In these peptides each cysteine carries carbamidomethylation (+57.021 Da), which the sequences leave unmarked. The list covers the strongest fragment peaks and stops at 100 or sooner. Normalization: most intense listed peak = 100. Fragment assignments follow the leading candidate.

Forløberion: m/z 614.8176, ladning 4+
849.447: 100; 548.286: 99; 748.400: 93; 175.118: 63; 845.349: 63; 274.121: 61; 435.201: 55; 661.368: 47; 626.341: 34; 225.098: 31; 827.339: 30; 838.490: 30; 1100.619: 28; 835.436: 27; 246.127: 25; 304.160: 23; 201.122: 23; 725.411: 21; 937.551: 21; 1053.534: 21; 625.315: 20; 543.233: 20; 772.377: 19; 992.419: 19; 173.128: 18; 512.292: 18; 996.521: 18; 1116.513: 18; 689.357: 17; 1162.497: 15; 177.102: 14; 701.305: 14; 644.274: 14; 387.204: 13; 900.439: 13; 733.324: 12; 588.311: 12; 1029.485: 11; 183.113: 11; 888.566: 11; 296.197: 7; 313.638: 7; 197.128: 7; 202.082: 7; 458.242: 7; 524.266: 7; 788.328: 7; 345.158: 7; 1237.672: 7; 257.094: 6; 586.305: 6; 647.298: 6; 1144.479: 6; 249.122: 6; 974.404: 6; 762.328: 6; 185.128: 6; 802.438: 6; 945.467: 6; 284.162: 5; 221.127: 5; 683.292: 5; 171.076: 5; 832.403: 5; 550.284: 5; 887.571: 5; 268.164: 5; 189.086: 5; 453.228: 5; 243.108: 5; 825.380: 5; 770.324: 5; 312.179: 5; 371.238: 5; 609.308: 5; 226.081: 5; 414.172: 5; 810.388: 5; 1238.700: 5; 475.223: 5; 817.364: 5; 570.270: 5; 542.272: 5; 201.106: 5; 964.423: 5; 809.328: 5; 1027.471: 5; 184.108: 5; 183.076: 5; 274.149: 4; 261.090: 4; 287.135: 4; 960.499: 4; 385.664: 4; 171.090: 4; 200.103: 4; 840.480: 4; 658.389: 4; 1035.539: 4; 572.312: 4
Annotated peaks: 175.118 = y1, 274.121 = b2, 626.341 = y5, 838.490 = y7, 1100.619 = y9, 835.436 = y14²⁺, 246.127 = a2, 725.411 = y6, 937.551 = y8, 512.292 = y4, 387.204 = b3, 733.324 = int PSTFHY, 458.242 = b4, 345.158 = int CLA, 1237.672 = y10, 586.305 = b5, 312.179 = y2, 609.308 = y5-NH3, 570.270 = int PSTFH, 1035.539 = y18²⁺
Best candidate: ICLAQNSPSTFHYVLVNSLHR
Confidence in the match: confident
Other candidates: none
Chemical formula: C109H170N32O31S | Error: -0.7 ppm | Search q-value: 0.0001 | Protein: Neurofibromin (Nf1, Q04690) | Protein's organism: Mus musculus

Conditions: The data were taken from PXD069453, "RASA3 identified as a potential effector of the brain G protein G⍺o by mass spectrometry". The sample was sourced from Mus musculus. Sample conditions: material: whole brain lysate immunoprecipitate; treatment: anti-Gαo IP, GTPγS; dose: 100 µM nucleotide; extract: gel plug in-gel tryptic digest. Proteins were cut into peptides with trypsin. Data were collected on Q Exactive Plus.